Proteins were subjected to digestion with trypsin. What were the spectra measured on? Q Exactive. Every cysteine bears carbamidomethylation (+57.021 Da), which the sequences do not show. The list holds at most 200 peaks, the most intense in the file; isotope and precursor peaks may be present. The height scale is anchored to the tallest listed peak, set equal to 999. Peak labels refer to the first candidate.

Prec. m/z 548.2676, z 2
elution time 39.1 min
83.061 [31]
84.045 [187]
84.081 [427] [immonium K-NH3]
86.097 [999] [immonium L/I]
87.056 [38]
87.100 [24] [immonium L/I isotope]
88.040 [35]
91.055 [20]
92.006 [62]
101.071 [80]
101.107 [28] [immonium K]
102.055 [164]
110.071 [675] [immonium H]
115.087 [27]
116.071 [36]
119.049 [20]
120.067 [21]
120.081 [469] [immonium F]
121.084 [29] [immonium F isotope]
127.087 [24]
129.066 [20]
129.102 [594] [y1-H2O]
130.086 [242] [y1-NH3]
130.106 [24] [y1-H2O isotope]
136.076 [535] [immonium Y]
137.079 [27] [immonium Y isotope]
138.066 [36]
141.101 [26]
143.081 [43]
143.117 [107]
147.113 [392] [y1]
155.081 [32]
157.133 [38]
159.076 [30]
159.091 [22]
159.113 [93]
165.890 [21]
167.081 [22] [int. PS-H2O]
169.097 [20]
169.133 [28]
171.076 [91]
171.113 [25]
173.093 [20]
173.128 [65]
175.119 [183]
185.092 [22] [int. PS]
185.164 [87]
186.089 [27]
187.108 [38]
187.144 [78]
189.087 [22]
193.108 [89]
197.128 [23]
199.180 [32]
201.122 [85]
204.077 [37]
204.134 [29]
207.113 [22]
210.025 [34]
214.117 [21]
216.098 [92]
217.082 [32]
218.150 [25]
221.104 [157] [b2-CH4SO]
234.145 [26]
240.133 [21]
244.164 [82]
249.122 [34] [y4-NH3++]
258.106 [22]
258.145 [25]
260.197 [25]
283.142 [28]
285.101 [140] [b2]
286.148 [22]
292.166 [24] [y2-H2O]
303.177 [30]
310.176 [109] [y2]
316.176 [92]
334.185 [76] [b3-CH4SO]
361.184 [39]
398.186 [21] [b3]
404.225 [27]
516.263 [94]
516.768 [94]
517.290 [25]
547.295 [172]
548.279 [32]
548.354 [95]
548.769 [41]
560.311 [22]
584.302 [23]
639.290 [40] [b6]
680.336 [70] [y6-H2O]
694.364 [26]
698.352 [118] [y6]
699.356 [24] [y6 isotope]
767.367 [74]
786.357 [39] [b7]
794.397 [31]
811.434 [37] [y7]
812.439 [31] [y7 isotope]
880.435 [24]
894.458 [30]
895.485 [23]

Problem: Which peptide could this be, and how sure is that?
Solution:
1) HM[Oxidation]LPSGFYK 99%

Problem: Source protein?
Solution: Ribosomal protein L32 (PANT1444_LOCUS13770, A0A7S0EVQ0), residues 66 to 74.

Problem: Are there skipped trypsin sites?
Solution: There are none.